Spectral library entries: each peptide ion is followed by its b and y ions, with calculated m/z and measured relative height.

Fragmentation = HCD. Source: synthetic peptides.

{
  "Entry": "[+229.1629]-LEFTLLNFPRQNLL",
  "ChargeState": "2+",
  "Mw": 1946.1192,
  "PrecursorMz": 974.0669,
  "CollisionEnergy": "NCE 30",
  "mass": [343.254, 472.297, 619.365, 720.413, 740.441, 833.497, 851.978, 887.510, 908.520, 946.581, 1001.553, 1060.624, 1114.637, 1207.692, 1227.721, 1328.769, 1475.837, 1604.880],
  "y": [100.0, 100.0, 50.0, 100.0, 100.0, 100.0, 50.0, 50.0, 100.0, 100.0, 100.0, 100.0, 100.0, 100.0, 50.0, 50.0, 100.0, 50.0],
  "annotation": ["b1", "b2", "b3", "b4", "y6", "b5", "b12^2", "y7", "b13^2", "b6", "y8", "b7", "y9", "b8", "y10", "y11", "y12", "y13"]
}

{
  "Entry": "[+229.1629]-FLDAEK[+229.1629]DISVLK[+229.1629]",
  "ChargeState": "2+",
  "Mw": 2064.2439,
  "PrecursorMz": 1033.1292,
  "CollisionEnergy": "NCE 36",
  "mass": [376.276, 377.239, 489.360, 490.323, 588.428, 605.350, 630.918, 639.361, 675.460, 676.387, 695.440, 730.958, 739.419, 788.544, 788.953, 805.429, 845.014, 845.495, 903.571, 1162.687, 1260.829, 1277.714, 1389.872, 1390.798, 1460.909, 1477.830, 1575.936, 1576.899, 1689.020, 1689.983],
  "y": [83.0, 31.0, 50.0, 18.0, 17.0, 98.0, 21.0, 26.0, 38.0, 12.0, 8.0, 100.0, 25.0, 61.0, 24.0, 20.0, 17.0, 25.0, 23.0, 19.0, 19.0, 81.0, 9.0, 21.0, 41.0, 14.0, 15.0, 24.0, 10.0, 19.0],
  "annotation": ["y1", "b1", "y2", "b2", "y3", "b3", "y7^2", "b7^2", "y4", "b4", "y8^2", "y9^2", "b9^2", "y5", "b10^2", "b5", "y11^2", "b11^2", "y6", "b6", "y7", "b7", "y8", "b8", "y9", "b9", "y10", "b10", "y11", "b11"]
}

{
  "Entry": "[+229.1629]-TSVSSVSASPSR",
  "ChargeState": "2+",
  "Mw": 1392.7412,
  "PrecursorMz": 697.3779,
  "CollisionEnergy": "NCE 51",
  "mass": [175.119, 262.151, 331.218, 359.204, 418.250, 446.236, 517.318, 604.350, 691.382, 703.373, 790.451, 877.483, 1063.538],
  "y": [100.0, 6.0, 51.0, 36.0, 81.0, 8.0, 36.0, 55.0, 68.0, 6.0, 18.0, 21.0, 4.0],
  "annotation": ["y1", "y2", "b1", "y3", "b2", "y4", "b3", "b4", "b5", "y7", "b6", "b7", "y11"]
}

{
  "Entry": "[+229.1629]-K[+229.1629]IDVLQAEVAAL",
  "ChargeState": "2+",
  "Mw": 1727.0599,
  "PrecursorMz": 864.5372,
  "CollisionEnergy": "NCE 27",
  "mass": [132.102, 203.139, 274.176, 373.245, 578.379, 587.428, 613.897, 678.419, 727.953, 763.471, 798.990, 815.539, 914.608, 1027.692, 1155.750, 1226.787, 1355.830],
  "y": [1.0, 4.0, 2.0, 2.0, 19.0, 2.0, 22.0, 100.0, 77.0, 70.0, 27.0, 3.0, 1.0, 2.0, 2.0, 1.0, 1.0],
  "annotation": ["y1", "y2", "y3", "y4", "b6^2", "b1", "b7^2", "b8^2", "b9^2", "b10^2", "b11^2", "b3", "b4", "b5", "b6", "b7", "b8"]
}

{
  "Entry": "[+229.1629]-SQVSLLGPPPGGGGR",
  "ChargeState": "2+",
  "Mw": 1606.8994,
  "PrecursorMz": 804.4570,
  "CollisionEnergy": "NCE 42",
  "mass": [175.119, 232.140, 289.162, 317.202, 346.183, 403.205, 445.261, 500.258, 544.329, 597.310, 631.361, 694.363, 744.445, 751.385, 857.529, 864.469, 914.551, 977.553, 1064.585, 1163.653, 1291.712],
  "y": [29.0, 5.0, 4.0, 71.0, 10.0, 7.0, 100.0, 23.0, 52.0, 24.0, 100.0, 43.0, 57.0, 49.0, 19.0, 24.0, 36.0, 10.0, 21.0, 8.0, 3.0],
  "annotation": ["y1", "y2", "y3", "b1", "y4", "y5", "b2", "y6", "b3", "y7", "b4", "y8", "b5", "y9", "b6", "y10", "b7", "y11", "y12", "y13", "y14"]
}

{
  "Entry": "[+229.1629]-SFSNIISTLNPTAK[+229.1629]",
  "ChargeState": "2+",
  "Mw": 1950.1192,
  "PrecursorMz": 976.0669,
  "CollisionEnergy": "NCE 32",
  "mass": [317.202, 376.276, 447.313, 464.271, 548.361, 551.303, 645.413, 665.346, 759.456, 778.430, 872.540, 891.514, 973.588, 978.546, 1060.620, 1079.593, 1173.704, 1192.677, 1286.788, 1306.720, 1400.831, 1487.863, 1504.821, 1575.858, 1634.932],
  "y": [18.0, 44.0, 23.0, 16.0, 4.0, 13.0, 100.0, 40.0, 41.0, 59.0, 17.0, 51.0, 16.0, 18.0, 47.0, 14.0, 30.0, 14.0, 6.0, 31.0, 4.0, 6.0, 3.0, 3.0, 2.0],
  "annotation": ["b1", "y1", "y2", "b2", "y3", "b3", "y4", "b4", "y5", "b5", "y6", "b6", "y7", "b7", "y8", "b8", "y9", "b9", "y10", "b10", "y11", "y12", "b12", "b13", "y13"]
}

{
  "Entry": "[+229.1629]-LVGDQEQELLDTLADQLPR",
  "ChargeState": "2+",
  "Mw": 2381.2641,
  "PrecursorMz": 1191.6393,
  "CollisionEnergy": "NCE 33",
  "mass": [175.119, 272.172, 343.254, 385.256, 442.323, 499.344, 513.314, 614.371, 628.341, 699.378, 742.430, 812.462, 871.472, 913.510, 999.531, 1028.537, 1128.573, 1141.621, 1241.657, 1254.705, 1354.742, 1383.748, 1469.769, 1511.806, 1570.816, 1640.849, 1683.900, 1754.937, 1768.908, 1869.964, 1883.935, 1940.956, 1998.023],
  "y": [6.0, 24.0, 62.0, 8.0, 39.0, 11.0, 100.0, 80.0, 10.0, 10.0, 17.0, 8.0, 24.0, 79.0, 17.0, 18.0, 31.0, 16.0, 22.0, 18.0, 13.0, 11.0, 27.0, 12.0, 4.0, 7.0, 3.0, 3.0, 20.0, 11.0, 3.0, 15.0, 2.0],
  "annotation": ["y1", "y2", "b1", "y3", "b2", "b3", "y4", "b4", "y5", "y6", "b5", "y7", "b6", "y8", "b7", "y9", "b8", "y10", "b9", "y11", "b10", "y12", "b11", "y13", "b12", "y14", "b13", "b14", "y15", "b15", "y16", "y17", "b16"]
}

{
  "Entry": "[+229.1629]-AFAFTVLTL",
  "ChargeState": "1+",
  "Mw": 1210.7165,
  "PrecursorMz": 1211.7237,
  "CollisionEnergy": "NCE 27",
  "mass": [301.207, 448.276, 519.313, 666.381, 767.429, 866.497, 979.581, 1080.629],
  "y": [35.0, 45.0, 77.5, 75.0, 95.0, 100.0, 57.5, 20.0],
  "annotation": ["b1", "b2", "b3", "b4", "b5", "b6", "b7", "b8"]
}

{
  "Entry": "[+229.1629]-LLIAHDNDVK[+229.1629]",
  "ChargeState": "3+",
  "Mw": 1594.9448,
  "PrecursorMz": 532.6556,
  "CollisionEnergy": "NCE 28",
  "mass": [343.254, 376.276, 389.263, 410.224, 446.776, 456.338, 475.344, 478.754, 503.798, 514.272, 561.311, 569.422, 570.814, 590.371, 610.845, 627.356, 640.460, 704.414, 777.518, 819.441, 956.500],
  "y": [11.0, 71.0, 46.0, 1.0, 100.0, 21.0, 67.0, 42.0, 28.0, 9.0, 64.0, 32.0, 1.0, 24.0, 8.0, 2.0, 70.0, 32.0, 3.0, 34.0, 1.0],
  "annotation": ["b1", "y1", "b5^2", "y5^2", "b6^2", "b2", "y2", "y6^2", "b7^2", "y7^2", "b8^2", "b3", "y8^2", "y3", "b9^2", "y9^2", "b4", "y4", "b5", "y5", "y6"]
}